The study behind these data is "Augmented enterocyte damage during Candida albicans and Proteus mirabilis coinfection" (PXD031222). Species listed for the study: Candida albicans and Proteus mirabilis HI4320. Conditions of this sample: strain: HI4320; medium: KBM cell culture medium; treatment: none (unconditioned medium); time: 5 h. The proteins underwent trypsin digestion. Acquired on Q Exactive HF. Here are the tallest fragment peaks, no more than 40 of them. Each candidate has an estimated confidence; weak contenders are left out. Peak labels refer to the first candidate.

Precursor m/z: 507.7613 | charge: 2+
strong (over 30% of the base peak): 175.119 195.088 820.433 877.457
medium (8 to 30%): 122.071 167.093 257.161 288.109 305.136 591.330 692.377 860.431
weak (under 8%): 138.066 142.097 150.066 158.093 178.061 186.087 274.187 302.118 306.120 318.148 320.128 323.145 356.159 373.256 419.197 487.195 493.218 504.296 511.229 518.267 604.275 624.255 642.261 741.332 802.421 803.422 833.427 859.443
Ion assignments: y1+ +R (175.119), y2+ +V (274.187), y3+ +V (373.256), y4+ +M (504.296), y5+ +S (591.330), y6+ +T (692.377), y7+ +Q (820.433), y8+ +G (877.457), b2+ +HG (195.088), b3+ +Q (323.145), b5+ +TS (511.229), b6+ +M (642.261), b7+ +V (741.332), y1-NH3+ (158.093), y2-NH3+ (257.161), y7-H2O+ (802.421), y8-H2O+ (859.443), y8-NH3+ (860.431), b3-H2O+ (305.136), b3-NH3+ (306.120), b5-H2O+ (493.218), b6-H2O+ (624.255), a2+ (167.093), internal GQ (186.087), internal TSM-H2O (302.118), internal SMV (318.148), internal TSM (320.128), internal TSMV (419.197)
Proposed peptide: HGQTSMVVR (0.99)
Elemental formula: C41H71N15O13S
Calculated mass: 1013.5076 Da
Error: +0.4 ppm
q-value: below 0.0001
Measured neutral mass: 1013.508 Da